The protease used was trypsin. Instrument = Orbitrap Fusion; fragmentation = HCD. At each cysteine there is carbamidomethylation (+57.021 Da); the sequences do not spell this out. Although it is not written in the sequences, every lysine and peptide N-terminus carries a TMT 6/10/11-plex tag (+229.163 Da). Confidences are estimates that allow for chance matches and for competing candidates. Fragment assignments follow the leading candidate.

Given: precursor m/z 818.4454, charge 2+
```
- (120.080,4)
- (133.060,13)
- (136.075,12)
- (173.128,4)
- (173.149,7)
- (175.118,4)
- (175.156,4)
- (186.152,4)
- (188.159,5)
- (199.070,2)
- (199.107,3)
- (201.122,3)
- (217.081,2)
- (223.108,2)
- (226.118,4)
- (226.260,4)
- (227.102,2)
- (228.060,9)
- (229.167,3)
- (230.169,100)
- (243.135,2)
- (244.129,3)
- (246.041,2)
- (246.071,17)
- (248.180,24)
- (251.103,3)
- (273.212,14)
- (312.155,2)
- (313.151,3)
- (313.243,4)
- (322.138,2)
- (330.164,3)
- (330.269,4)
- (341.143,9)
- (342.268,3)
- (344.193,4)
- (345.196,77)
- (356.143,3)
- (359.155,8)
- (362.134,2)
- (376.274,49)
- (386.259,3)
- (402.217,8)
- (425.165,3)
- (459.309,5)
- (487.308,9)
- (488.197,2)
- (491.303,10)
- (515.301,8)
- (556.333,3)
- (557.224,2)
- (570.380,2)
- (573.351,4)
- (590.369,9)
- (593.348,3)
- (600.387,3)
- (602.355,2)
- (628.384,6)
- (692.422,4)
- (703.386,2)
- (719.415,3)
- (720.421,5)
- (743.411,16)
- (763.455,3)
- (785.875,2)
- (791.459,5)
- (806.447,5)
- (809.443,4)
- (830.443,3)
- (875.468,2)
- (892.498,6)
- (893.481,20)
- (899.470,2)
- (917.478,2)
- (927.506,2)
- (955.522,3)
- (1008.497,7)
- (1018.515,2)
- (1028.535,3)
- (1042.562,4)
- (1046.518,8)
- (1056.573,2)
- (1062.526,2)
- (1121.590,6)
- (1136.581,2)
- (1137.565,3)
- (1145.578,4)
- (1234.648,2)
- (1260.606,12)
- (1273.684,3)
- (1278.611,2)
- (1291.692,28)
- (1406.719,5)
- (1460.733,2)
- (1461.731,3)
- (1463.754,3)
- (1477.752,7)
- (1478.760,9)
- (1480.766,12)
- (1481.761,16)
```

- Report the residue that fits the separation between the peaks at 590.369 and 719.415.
  Observed 129.046, residue mass 129.043, matched to glutamate (E).

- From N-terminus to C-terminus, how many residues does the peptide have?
  It contains 11 residues.

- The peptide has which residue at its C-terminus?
  Lysine, written K.

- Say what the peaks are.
  376.274  y1
491.303  y2
590.369  y3
719.415  y4
806.447  y5
893.481  y6
1008.497  y7
1121.590  y8
1291.692  y10
345.196  b1
402.217  b2
515.301  b3
628.384  b4
743.411  b5
830.443  b6
917.478  b7
1046.518  b8
1145.578  b9
1260.606  b10
875.468  y6-H2O
1273.684  y10-H2O
899.470  b7-H2O
487.308  a3
600.387  a4
1018.515  a8
809.443  precursor-H2O^2
199.070  internal-SE-H2O
217.081  internal-SE
230.169  cleaved tag

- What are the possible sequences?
  - N[Deamidated]GILDSSEVDK 0.99

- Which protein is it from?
  Diacylglycerol kinase alpha (DGKA, P23743), residues 127 to 137.

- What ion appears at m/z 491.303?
  Identity of m/z 491.303: y2 - the last 2 residues (DK), charge 1+.

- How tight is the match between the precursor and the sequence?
  Taking 818.4457 as the calculated m/z, the error equals -0.4 ppm.

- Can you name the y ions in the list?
  y1, y2, y3, y4, y5, y6, y7, y8 and y10.